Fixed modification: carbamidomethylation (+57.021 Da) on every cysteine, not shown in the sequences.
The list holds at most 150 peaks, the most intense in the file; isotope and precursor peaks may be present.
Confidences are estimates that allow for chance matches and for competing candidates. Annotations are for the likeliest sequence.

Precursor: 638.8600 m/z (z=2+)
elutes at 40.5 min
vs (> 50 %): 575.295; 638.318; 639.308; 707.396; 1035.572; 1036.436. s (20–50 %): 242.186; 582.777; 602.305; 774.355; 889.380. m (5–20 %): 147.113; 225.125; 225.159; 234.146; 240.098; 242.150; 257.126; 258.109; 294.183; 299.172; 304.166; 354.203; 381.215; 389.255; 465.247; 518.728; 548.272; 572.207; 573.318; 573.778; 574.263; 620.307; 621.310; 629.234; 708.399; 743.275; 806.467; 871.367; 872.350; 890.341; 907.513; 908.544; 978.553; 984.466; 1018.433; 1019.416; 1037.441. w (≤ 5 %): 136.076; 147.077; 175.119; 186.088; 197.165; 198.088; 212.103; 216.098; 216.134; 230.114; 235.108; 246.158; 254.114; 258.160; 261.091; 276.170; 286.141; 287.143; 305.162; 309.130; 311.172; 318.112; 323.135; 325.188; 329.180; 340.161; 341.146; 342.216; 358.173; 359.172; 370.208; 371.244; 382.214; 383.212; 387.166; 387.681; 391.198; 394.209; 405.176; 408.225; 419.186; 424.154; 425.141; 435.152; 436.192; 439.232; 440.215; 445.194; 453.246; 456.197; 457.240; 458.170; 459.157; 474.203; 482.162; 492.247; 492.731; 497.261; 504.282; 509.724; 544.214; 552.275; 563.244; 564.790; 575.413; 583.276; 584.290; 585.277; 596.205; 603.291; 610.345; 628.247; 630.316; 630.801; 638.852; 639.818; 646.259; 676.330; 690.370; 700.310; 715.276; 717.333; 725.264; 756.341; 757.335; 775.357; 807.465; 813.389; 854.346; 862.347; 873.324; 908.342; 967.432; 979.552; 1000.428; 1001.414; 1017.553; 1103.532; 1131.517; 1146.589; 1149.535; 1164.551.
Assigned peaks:
m/z 707.396: y6
m/z 1035.572: y10
m/z 907.513: y8
m/z 708.399: y6 isotope
m/z 242.150: b2
m/z 806.467: y7
m/z 299.172: b3
m/z 225.125: b2-NH3
m/z 573.318: y11-H2O++
m/z 978.553: y9
m/z 354.203: y6++
m/z 257.126: internal QGA
m/z 690.370: y6-NH3
m/z 175.119: y1
m/z 212.103: internal GAT-H2O
m/z 230.114: internal GAT
m/z 807.465: y7 isotope
m/z 383.212: y3
m/z 497.261: y4
m/z 325.188: internal PIN
m/z 453.246: b5-H2O
m/z 610.345: y5
m/z 342.216: a4
m/z 246.158: y2
m/z 1017.553: y10-H2O
m/z 979.552: y9 isotope
m/z 358.173: internal QGAT
m/z 370.208: b4
Peptide: IQGATVPINHAR (very strong)
Mods: none
Formula: C55H93N19O16
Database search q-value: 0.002
Taxon: Bombyx mori
Residues whose order the peaks leave open: I1-Q2

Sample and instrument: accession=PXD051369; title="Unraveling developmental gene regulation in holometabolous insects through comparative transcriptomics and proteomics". The biological source of the sample is Bombyx mori. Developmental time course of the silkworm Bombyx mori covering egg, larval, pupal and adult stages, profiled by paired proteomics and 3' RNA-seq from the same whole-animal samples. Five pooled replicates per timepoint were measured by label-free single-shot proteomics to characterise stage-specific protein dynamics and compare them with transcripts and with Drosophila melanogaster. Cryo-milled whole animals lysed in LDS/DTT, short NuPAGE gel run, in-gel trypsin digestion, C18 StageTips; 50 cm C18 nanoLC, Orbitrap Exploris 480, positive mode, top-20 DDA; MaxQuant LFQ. The sample: material: whole animal; time: pupa, day 3 post-pupation; stage: pupa. Protease for the digest: trypsin. Precursors were fragmented using HCD; instrument: Orbitrap Exploris 480.